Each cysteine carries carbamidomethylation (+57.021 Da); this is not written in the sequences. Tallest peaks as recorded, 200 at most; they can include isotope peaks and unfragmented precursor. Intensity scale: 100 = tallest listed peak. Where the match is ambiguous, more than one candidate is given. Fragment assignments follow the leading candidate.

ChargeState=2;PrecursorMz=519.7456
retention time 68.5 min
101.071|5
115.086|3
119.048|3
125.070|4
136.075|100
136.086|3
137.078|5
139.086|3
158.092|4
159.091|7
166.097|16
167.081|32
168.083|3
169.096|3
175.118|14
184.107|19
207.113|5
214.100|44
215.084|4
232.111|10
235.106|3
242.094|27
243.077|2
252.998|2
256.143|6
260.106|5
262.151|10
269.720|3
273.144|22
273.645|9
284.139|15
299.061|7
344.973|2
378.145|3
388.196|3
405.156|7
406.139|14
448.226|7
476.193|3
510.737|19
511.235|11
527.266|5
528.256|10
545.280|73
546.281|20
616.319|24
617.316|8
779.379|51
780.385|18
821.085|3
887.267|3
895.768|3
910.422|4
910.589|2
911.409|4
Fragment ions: 175.118 is y1; 262.151 is y2; 448.226 is y3; 545.280 is y4; 273.144 is y4^2; 616.319 is y5; 779.379 is y6; 910.422 is y7; 260.106 is b2; 158.092 is y1-NH3; 527.266 is y4-H2O; 528.256 is y4-NH3; 242.094 is b2-H2O; 243.077 is b2-NH3; 405.156 is b3-H2O; 406.139 is b3-NH3; 476.193 is b4-H2O; 101.071 is a1; 232.111 is a2; 510.737 is parent-H2O^2; 169.096 is AP internal; 207.113 is YA-CO internal; 235.106 is YA internal; 256.143 is PW-CO internal; 284.139 is PW internal; 136.075 is Y immonium; 159.091 is W immonium; 137.078 is Y immonium 13C; 273.645 is y4^2 13C; 511.235 is parent-H2O^2 13C; 546.281 is y4 13C; 780.385 is y6 13C
Peptide matches:
1. QMYAPWSR, high
Calculated monoisotopic mass: 1037.4753 Da
Mass error: +1.3 ppm
Matched intensity: 75%
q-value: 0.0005
Measured neutral mass: 1037.477 Da
Residues whose order the peaks leave open: none

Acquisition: The proteins underwent trypsin digestion. Run on Q Exactive, fragmented with HCD.